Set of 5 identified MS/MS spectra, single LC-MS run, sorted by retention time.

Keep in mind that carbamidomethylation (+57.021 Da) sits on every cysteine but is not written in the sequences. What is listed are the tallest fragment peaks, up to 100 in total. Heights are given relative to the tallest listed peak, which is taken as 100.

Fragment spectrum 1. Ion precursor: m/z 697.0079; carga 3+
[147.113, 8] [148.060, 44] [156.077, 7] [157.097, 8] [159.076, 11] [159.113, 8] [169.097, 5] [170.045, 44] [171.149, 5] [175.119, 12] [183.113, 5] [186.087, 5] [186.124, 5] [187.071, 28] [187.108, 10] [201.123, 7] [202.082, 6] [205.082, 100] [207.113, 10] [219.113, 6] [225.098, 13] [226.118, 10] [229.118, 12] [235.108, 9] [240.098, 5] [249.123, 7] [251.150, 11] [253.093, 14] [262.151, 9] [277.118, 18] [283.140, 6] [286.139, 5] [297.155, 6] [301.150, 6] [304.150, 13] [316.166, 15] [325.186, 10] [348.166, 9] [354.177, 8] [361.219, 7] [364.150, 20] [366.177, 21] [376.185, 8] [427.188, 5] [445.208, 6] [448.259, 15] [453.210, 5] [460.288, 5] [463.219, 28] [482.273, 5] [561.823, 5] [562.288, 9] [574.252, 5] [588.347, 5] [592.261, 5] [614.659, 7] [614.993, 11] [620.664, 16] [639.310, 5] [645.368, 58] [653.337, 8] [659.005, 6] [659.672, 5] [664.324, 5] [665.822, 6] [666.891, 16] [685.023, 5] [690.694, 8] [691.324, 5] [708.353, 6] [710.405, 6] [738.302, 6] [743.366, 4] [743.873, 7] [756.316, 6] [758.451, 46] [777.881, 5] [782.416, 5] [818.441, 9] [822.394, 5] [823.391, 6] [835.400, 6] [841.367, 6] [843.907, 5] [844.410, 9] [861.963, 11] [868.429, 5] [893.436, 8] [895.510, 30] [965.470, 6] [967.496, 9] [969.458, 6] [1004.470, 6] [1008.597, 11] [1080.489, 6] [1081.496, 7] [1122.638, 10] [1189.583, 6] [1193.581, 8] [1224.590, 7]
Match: VSFEVEQGQKGPQASNVVGE [0.90]
Modified residues: none
Explained intensity: 35%
Protein's organism: Aliivibrio salmonicida
Observed mass: 2088.002 Da
Residues whose order the peaks leave open: V1-S2, F3-E4, Q7-Q9, K10-G11, P12-A14, S15-N16
Labelled peaks:
205.082  y2
148.060  y1
463.219  b4
187.071  y2-H2O
364.150  int SFE
316.166  b3-H2O
304.150  y3
187.108  b2
562.288  b5
844.410  b16++ isotope
159.113  a2
893.436  b17++
354.177  int GPQA
376.185  int FEV
743.873  b14++ isotope
301.150  int SNV
445.208  b4-H2O
835.400  b16-NH3++
283.140  int GPQ
297.155  int PQA
1004.470  b9
1189.583  b11
286.139  y3-H2O
169.097  b2-H2O
843.907  b16++
691.324  b6
777.881  b15-H2O++
743.366  b14++

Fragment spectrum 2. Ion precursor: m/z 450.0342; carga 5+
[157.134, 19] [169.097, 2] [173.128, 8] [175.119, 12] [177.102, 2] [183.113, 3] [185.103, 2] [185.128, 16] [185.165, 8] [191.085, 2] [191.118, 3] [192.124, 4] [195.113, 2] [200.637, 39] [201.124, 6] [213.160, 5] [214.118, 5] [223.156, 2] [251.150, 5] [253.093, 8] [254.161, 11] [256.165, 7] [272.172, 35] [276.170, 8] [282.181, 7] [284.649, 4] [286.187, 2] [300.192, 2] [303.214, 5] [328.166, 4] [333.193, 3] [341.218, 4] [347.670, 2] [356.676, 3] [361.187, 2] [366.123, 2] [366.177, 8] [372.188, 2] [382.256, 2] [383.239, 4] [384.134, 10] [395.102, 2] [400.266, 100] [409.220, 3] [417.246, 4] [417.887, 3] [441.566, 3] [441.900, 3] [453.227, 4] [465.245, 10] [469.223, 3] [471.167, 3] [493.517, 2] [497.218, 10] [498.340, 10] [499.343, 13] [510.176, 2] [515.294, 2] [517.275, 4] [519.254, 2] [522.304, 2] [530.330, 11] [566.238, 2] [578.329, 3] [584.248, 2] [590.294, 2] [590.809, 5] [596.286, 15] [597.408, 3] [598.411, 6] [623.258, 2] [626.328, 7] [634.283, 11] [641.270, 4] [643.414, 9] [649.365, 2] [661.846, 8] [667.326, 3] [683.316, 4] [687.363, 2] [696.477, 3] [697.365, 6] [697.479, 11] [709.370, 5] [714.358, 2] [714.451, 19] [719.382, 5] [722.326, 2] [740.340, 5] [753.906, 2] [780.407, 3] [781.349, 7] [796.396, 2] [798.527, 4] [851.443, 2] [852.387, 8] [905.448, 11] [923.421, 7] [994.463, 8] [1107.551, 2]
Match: GSMDHLVIAAAFKGEGFDPRK [0.99]
Modified residues: none
Explained intensity: 43%
Protein's organism: Aliivibrio salmonicida
Observed mass: 2245.135 Da
Residues whose order the peaks leave open: G1-L6, G14-E15, G16-F17, R20-K21
Labelled peaks:
400.266  y3
200.637  y3++
905.448  y8
384.134  int MDH
497.218  int MDHL
465.245  y13+++
661.846  y12++
366.177  int DHL
256.165  int IAA
626.328  y11++
697.365  y13++
214.118  int AAA
740.340  b7
303.214  y2
590.809  y10++
719.382  y6
517.275  y9++
641.270  b6
192.124  y3-NH3++
383.239  y3-NH3
453.227  y8++
417.887  y11+++
333.193  int FKG
441.900  y12+++ isotope
441.566  y12+++
471.167  int SMDH
382.256  y3-H2O
722.326  b7-H2O
286.187  y2-NH3
361.187  int AAAF
623.258  b6-H2O
753.906  y14++
372.188  int KGEG
515.294  y4
510.176  b5-H2O
Apparently also in the isolation window: VTVVPILR, 2+, precursor 448.80. Ions: y1 175.119, b2 201.124, b3 300.192, y4 498.340, y5 597.408, y6 696.477

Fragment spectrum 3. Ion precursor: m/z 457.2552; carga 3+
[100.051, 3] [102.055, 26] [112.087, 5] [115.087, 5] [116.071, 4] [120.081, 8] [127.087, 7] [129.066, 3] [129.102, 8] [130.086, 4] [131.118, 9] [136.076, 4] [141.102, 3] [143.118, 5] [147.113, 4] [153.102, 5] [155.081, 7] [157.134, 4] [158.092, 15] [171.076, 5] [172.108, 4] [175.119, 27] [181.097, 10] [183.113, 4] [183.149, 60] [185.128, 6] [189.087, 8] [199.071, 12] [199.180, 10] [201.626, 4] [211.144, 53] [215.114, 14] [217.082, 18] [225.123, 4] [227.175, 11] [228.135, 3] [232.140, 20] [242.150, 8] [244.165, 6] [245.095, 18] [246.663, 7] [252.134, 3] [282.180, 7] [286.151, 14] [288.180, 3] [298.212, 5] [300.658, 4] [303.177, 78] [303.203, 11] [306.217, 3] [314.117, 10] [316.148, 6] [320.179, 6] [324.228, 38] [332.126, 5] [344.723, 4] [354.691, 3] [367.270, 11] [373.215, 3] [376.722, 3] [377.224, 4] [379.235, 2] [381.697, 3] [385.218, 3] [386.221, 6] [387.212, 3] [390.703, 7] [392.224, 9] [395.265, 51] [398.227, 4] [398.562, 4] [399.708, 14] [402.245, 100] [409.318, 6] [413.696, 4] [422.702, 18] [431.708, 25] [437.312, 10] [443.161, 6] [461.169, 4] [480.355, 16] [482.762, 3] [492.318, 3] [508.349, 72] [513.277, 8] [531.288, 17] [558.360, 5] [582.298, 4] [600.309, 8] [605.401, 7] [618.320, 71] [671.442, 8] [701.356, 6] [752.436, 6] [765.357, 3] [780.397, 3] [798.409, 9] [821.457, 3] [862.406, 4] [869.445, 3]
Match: LPLLAPM[+15.9949]SEVAGR [0.98]
Modified residues: oxidation on M7
Explained intensity: 80%
Protein's organism: Aliivibrio salmonicida
Observed mass: 1368.744 Da
Residues whose order the peaks leave open: L1-P2
Labelled peaks:
402.245  y4
303.177  y3
508.349  b5
618.320  y6
183.149  a2
211.144  b2
395.265  int PLLA
324.228  b3
175.119  y1
102.055  imm E
431.708  y8++
232.140  y2
217.082  int SE
422.702  y8-H2O++
245.095  int PM[+15.9949]
531.288  y5
480.355  a5
158.092  y1-NH3
399.708  y8-CH4SO++
215.114  y2-NH3
286.151  y3-NH3
199.071  int SE-H2O
227.175  int LL
437.312  b4
314.117  int PM[+15.9949]S-H2O
199.180  int LL-CO
798.409  y8-CH4SO
600.309  y6-H2O
189.087  int SE-CO
513.277  y5-H2O
282.180  int LAP
605.401  b6
185.128  int LA
701.356  y7-CH4SO
752.436  b7
316.148  int SEV
409.318  a4
332.126  int PM[+15.9949]S
112.087  imm R-NH3
298.212  int LLA
461.169  int PM[+15.9949]SE
300.658  y6-H2O++
201.626  y4++
157.134  int LA-CO
862.406  y8
869.445  y9-CH4SO
306.217  b3-H2O
228.135  int VAG
765.357  y7
385.218  y4-NH3
492.318  int PLLAP
129.066  int AG
821.457  b8-H2O

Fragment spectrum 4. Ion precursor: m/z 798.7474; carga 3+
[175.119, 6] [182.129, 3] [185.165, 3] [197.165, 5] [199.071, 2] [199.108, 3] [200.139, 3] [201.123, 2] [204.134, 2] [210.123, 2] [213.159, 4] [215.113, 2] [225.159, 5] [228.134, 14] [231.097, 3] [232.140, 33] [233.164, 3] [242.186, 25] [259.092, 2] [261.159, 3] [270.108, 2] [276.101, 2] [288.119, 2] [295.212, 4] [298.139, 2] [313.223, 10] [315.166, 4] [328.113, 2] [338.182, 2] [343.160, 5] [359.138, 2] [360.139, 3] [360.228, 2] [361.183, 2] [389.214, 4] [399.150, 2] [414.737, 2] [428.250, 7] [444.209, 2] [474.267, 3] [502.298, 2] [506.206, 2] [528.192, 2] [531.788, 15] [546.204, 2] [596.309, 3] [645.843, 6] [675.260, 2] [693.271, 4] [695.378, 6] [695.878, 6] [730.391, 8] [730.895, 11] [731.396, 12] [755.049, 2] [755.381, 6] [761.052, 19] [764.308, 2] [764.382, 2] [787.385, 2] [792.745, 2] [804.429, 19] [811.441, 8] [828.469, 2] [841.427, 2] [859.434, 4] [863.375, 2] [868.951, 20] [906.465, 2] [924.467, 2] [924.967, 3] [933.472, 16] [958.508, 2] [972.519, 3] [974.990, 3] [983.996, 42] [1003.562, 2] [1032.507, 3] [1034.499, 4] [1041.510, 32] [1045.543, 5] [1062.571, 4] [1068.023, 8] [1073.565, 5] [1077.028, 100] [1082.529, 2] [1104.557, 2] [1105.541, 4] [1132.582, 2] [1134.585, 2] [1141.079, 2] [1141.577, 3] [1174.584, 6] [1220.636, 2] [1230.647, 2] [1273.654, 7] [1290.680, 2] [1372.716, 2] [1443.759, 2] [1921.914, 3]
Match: LKADTEEFAVVESFPTRIEGR [0.99]
Modified residues: none
Explained intensity: 78%
Protein's organism: Aliivibrio salmonicida
Observed mass: 2393.220 Da
Residues whose order the peaks leave open: S13-F14, P15-R17
Labelled peaks:
1077.028  y19++
983.996  y17++
232.140  y2
1041.510  y18++
242.186  b2
868.951  y15++
804.429  y14++
761.052  y20+++
933.472  y16++
531.788  y9++
731.396  y13++ isotope
730.895  y13++
313.223  b3
811.441  y7-NH3
1068.023  y19-H2O++
1273.654  y11-NH3
428.250  b4
1174.584  y10-NH3
175.119  y1
695.878  y12++ isotope
695.378  y12++
645.843  y11++
225.159  b2-NH3
1045.543  y9-NH3
315.166  int KAD
1062.571  y9
295.212  b3-H2O
1032.507  y18-H2O++
596.309  y10++
1141.577  y20++ isotope
200.139  int KA
474.267  y4
231.097  int TE
974.990  y17-H2O++
199.108  int PT
924.967  y16-NH3++
360.139  int TEE
288.119  int ADT
270.108  int ADT-H2O
828.469  y7
1372.716  y12-NH3
958.508  y8-NH3
1290.680  y11
792.745  precursor-H2O+++
1443.759  y13-NH3
361.183  y3
787.385  b7
924.467  y16-H2O++
259.092  int EE
1104.557  b10
1141.079  y20++
215.113  y2-NH3
414.737  y7++

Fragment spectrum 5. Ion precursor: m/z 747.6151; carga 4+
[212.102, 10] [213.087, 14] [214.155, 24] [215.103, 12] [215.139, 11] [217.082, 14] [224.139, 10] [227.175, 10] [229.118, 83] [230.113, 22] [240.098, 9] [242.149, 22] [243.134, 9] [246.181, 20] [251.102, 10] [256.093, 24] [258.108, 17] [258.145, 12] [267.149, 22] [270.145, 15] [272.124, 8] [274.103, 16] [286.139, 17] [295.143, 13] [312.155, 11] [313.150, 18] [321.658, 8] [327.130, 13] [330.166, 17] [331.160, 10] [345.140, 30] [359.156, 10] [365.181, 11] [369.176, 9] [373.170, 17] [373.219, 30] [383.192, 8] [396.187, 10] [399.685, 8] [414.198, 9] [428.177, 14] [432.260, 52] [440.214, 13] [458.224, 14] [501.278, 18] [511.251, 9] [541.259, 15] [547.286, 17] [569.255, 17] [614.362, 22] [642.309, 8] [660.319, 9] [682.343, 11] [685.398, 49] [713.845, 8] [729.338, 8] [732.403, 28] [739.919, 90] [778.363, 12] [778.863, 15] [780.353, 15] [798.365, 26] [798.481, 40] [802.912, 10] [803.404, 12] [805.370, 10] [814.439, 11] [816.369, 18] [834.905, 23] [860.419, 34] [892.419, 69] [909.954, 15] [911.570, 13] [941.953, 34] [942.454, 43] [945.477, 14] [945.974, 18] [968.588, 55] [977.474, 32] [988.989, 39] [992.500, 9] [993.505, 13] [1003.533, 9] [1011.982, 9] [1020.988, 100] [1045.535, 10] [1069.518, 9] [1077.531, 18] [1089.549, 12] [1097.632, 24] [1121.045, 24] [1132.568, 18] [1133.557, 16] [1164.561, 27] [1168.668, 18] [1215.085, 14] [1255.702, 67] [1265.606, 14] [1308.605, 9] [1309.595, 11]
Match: IDTGATTSSISAVDIEM[+15.9949]FERDGKDWVK [0.99]
Modified residues: oxidation on M17
Explained intensity: 53%
Protein's organism: Aliivibrio salmonicida
Observed mass: 2986.431 Da
Residues whose order the peaks leave open: I1-D2, G4-A5, M17-F18, R20-D21, G22-K23, V26-K27
Labelled peaks:
1020.988  y17++
229.118  b2
892.419  y14++
432.260  y3
942.454  y15++ isotope
988.989  y17-CH4SO++
941.953  y15++
860.419  y14-CH4SO++
977.474  y16++
345.140  int DTGA
732.403  y6
1164.561  y20++
256.093  int DTG-H2O
1121.045  y19++
834.905  y13++
230.113  int TGA
246.181  y2
945.974  y16-CH4SO++ isotope
816.369  b9-H2O
1077.531  y18++
1132.568  y9
547.286  y4
330.166  b3
286.139  int AVD
373.170  int SAVD
274.103  int DTG
909.954  y15-CH4SO++
541.259  b6-H2O
778.863  y12++ isotope
1215.085  y21++
458.224  b5
1265.606  y22++
945.477  y16-CH4SO++
440.214  b5-H2O
778.363  y12++
258.145  int SAV
312.155  b3-H2O
212.102  int TGA-H2O
331.160  int TGAT
1045.535  y18-CH4SO++
369.176  b4-H2O
1003.533  y8
1011.982  y17-H2O++
660.319  b7
713.845  y11++
729.338  b8-H2O
642.309  b7-H2O

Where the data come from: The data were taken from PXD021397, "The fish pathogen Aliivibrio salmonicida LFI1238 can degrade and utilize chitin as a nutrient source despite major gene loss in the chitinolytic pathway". Species sampled: Aliivibrio salmonicida LFI1238. Cultures in minimal medium with 1% beta-chitin harvested at mid-exponential phase; supernatant, pellet and chitin-bound fractions; BugBuster lysis, TCA precipitation, short SDS-gel cleanup, in-gel trypsin digestion, C18 ZipTip; label-free LC-MS/MS on Q Exactive. Recorded for this sample: strain: LFI1238; medium: minimal medium with 1% beta-chitin as sole carbon source; time: mid-exponential phase. Protease used: trypsin. Precursors were fragmented using HCD; instrument: Q Exactive.